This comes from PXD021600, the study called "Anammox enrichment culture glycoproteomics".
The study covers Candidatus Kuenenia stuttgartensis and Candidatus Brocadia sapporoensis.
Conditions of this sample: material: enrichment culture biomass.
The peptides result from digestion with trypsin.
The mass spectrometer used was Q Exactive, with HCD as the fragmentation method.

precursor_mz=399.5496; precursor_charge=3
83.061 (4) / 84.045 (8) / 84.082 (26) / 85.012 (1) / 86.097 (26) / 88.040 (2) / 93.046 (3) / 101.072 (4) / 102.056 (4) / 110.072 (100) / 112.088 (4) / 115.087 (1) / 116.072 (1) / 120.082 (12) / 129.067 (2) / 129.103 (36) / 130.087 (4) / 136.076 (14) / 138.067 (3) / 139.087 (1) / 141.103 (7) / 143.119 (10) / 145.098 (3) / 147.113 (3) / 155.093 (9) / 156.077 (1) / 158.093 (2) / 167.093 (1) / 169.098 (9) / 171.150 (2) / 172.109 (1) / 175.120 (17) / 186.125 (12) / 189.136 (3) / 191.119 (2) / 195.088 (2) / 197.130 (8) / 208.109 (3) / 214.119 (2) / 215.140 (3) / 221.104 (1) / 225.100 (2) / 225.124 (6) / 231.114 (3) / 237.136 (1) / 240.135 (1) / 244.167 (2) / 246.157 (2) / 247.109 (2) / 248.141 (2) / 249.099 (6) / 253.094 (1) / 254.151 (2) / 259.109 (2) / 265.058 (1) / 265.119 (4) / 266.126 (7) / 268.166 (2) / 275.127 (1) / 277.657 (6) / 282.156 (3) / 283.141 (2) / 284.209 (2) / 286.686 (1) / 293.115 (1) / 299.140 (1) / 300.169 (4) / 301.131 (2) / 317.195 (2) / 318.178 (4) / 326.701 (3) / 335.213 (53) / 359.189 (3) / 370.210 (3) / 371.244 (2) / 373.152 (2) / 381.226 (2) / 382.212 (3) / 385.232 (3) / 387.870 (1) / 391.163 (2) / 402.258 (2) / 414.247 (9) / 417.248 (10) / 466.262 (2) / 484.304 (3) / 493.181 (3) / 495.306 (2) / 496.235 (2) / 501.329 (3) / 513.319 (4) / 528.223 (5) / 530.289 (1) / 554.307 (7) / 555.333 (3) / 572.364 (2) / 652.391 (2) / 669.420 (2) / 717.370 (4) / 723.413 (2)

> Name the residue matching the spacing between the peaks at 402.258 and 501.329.
The gap is 99.071, which matches valine (V), residue mass 99.068.

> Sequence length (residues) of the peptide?
Peptide length = 10 residues.

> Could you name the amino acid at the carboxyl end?
That is arginine (R).

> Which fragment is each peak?
175.120 is y_1 +R, 402.258 is y_3 +AR, 501.329 is y_4 +V, 572.364 is y_5 +A, 286.686 is y_5++, 669.420 is y_6 +P, 335.213 is y_6++, 466.262 is y_8++ +FD, 530.289 is y_9++ +Q, 266.126 is b_2 +HQ, 528.223 is b_4 +FD, 158.093 is y_1-NH3, 385.232 is y_3-NH3, 484.304 is y_4-NH3, 555.333 is y_5-NH3, 652.391 is y_6-NH3, 326.701 is y_6-NH3++, 249.099 is b_2-NH3, 268.166 is int(PAV), 391.163 is int(QFD), 495.306 is int(PAVAR), 84.045 is Imm-Q-NH3, 88.040 is Imm-D, 101.072 is Imm-Q, 110.072 is Imm-H, 112.088 is Imm-R-NH3, 120.082 is Imm-F

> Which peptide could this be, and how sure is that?
HQFDPAVARR
Estimated probability: 0.99